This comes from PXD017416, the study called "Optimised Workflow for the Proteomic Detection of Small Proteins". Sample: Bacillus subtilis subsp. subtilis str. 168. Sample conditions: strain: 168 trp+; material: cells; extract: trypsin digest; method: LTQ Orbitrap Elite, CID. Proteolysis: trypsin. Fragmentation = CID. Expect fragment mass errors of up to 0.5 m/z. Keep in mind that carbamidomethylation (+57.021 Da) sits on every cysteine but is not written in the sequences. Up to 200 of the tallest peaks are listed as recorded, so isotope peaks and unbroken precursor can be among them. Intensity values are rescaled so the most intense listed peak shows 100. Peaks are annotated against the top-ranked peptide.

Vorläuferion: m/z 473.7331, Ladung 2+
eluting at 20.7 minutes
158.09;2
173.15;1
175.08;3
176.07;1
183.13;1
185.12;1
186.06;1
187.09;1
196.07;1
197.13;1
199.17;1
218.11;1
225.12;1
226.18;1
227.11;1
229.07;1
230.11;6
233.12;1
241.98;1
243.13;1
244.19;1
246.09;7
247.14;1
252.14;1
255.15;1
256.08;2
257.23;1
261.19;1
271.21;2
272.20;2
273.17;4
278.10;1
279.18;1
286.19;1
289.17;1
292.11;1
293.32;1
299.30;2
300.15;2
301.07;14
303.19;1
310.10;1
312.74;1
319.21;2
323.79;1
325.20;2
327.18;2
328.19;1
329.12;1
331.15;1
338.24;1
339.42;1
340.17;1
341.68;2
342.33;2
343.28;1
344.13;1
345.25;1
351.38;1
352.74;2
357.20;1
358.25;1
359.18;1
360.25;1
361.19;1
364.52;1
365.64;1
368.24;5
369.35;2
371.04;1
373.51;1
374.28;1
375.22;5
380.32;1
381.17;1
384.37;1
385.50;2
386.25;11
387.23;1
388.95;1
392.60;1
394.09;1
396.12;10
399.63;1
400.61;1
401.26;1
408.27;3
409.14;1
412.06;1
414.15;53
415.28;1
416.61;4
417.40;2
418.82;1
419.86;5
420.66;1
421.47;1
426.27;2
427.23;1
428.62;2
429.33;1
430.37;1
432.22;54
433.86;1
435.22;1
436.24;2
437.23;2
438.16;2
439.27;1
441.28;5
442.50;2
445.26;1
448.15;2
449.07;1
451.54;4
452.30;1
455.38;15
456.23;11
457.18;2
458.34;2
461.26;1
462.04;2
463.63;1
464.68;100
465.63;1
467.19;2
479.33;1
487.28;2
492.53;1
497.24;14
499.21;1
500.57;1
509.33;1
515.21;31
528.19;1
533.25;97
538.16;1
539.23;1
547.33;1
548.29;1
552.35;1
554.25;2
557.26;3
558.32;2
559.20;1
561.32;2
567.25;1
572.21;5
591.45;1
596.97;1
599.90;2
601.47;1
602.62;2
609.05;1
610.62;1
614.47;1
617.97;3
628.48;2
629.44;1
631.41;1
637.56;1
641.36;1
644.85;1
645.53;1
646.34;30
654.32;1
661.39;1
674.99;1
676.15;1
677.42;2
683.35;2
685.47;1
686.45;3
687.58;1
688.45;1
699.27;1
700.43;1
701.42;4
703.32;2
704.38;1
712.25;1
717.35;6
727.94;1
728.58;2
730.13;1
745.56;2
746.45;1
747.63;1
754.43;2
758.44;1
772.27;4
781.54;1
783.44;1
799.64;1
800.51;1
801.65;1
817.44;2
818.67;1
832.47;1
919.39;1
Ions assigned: 464.68 = precursor-H2O 2+, 533.25 = y_5, 432.22 = y_4, 414.15 = b_5, 515.21 = b_6, 646.34 = y_6, 301.07 = b_4, 497.24 = b_6-H2O, 386.25 = a_5, 396.12 = b_5-H2O, 246.09 = y_2, 717.35 = y_7, 230.11 = b_3, 375.22 = y_3, 572.21 = b_7, 273.17 = a_4, 772.27 = b_9, 175.08 = y_1, 683.35 = b_8-H2O, 554.25 = b_7-H2O, 415.28 = b_5 iso1
Best candidate: GGDALTGEAR - 0.99
Chemical formula: C37H63N13O16
Monoisotopic mass: 945.4516 Da
Mass error: +0.1 ppm
Bonds covered: 7 of 9
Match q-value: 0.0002
Source protein: Thiamine-phosphate synthase (thiE, P39594)
Taxon: Bacillus subtilis
Measured neutral mass: 945.452 Da
Residues the ladder does not order: G1-D3